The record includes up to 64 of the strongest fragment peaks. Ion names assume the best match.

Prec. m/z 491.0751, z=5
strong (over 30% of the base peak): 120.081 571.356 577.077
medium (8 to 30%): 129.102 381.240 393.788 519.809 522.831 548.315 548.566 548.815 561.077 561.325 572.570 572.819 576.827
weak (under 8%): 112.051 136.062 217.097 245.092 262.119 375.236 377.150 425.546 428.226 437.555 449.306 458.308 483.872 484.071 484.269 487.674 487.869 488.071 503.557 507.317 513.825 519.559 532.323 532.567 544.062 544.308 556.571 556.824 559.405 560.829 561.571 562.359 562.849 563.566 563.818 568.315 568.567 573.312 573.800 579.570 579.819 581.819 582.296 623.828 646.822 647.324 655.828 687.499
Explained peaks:
ion	m/z
y4	559.405
y5	687.499
y6++	393.788
y7++	458.308
y8++	522.831
y9++	571.356
y9+++	381.240
b2	262.119
b3	377.150
b11++	655.828
b11+++	437.555
y1-H2O	129.102
y7-H2O++	449.306
y8-H2O++	513.825
y9-NH3++	562.849
b2-NH3	245.092
b11-H2O++	646.822
precursor-NH3^5	487.674
imm. F	120.081
b11-H2O++ isotope	647.324
Likeliest peptide: FNDM[+15.9949]KVRKSSTPEEVKKRKK (prob. 0.90)
Modifications: oxidation on M4
Chemical formula: C105H183N33O32S
Calculated monoisotopic mass: 2450.3428 Da
Explained intensity: 47%
Backbone bonds with an ion: 8 of 19
Protein's organism: Homo sapiens
Observed mass: 2450.339 Da

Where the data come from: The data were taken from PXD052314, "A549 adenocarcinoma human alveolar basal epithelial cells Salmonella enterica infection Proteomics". The study's record names Escherichia coli and Homo sapiens. Recorded for this sample: strain: A549; material: cells. Protease treatment was omitted before the peptides were measured. Acquisition: HCD on Orbitrap Exploris 480.